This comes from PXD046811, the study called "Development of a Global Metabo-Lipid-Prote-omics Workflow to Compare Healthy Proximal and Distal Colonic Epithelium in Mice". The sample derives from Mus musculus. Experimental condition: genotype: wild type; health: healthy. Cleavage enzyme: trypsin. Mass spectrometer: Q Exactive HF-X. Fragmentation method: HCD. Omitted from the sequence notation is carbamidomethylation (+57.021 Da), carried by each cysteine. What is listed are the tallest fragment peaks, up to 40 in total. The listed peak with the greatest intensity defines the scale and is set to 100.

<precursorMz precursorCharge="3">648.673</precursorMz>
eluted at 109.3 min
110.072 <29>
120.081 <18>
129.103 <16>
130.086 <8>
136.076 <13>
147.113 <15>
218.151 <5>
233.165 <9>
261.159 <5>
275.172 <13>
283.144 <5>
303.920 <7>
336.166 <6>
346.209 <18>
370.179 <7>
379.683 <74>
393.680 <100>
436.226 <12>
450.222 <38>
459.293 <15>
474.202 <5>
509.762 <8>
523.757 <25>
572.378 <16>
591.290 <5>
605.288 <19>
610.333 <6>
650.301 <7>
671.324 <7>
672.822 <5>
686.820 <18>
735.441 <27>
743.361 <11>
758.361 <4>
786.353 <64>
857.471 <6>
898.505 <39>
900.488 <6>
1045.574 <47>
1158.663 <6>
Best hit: DERTFHIFYYLLAGAK
Est. probability: 99%
Molecular formula: C93H134N22O24 | Matched intensity: 79% | Bonds covered: 11 of 15 | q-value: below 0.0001 | Protein: Myosin-11 (Myh11, O08638)
Interpreted peaks: 110.072 H immonium; 120.081 F immonium; 129.103 y1-H2O; 130.086 y1-NH3; 136.076 Y immonium; 147.113 y1; 218.151 y2; 233.165 IF-CO internal; 261.159 IF internal; 275.172 y3; 346.209 y4; 393.680 b6++; 450.222 b7++; 459.293 y5; 474.202 FYY internal; 523.757 b8++; 572.378 y6; 605.288 b9++; 610.333 y15+++; 686.820 b10++; 735.441 y7; 743.361 b11++; 758.361 a6; 786.353 b6; 898.505 y8; 1045.574 y9; 1158.663 y10